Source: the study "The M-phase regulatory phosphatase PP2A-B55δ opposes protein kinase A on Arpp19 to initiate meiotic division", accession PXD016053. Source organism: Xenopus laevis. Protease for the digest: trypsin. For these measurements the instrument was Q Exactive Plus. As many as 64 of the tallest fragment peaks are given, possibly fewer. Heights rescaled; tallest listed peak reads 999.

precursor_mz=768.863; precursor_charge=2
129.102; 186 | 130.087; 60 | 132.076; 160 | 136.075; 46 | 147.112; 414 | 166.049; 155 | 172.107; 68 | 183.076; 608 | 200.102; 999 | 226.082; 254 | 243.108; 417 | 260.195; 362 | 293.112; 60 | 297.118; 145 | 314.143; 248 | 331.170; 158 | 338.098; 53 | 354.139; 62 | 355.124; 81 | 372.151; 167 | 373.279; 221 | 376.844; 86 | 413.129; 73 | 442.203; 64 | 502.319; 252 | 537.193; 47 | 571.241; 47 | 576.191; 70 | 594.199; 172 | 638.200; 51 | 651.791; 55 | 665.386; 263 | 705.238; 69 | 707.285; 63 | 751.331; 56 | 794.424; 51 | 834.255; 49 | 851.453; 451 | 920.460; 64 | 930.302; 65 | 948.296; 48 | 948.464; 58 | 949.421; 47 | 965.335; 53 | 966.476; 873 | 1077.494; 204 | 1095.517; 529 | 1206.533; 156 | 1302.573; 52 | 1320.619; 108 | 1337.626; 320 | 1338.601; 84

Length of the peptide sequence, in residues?
The peptide is 13 residues long.

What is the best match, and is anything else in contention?
AQNQEN(deam)GEYEILK, 0.99

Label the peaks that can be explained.
200.102: b2 | 966.476: y8 | 183.076: b2-NH3 | 1095.517: y9 | 851.453: y7 | 243.108: QN internal | 147.112: y1 | 260.195: y2 | 1337.626: y11 | 665.386: y5 | 502.319: y4 | 314.143: b3 | 373.279: y3 | 1077.494: y9-H2O | 129.102: y1-H2O | 372.151: NQE internal | 1206.533: y10-NH3 | 297.118: b3-NH3 | 172.107: a2 | 442.203: b4 | 354.139: NQE-H2O internal | 293.112: EY internal | 130.087: y1-NH3 | 948.464: y8-H2O | 794.424: y6 | 571.241: b5 | 136.075: immonium Y

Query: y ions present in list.
y1, y2, y3, y4, y5, y6, y7, y8, y9 and y11.

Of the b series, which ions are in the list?
b2, b3, b4 and b5.

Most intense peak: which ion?
The peak at m/z 200.102 comes from b2, that is, the first 2 residues (AQ), charge 1+.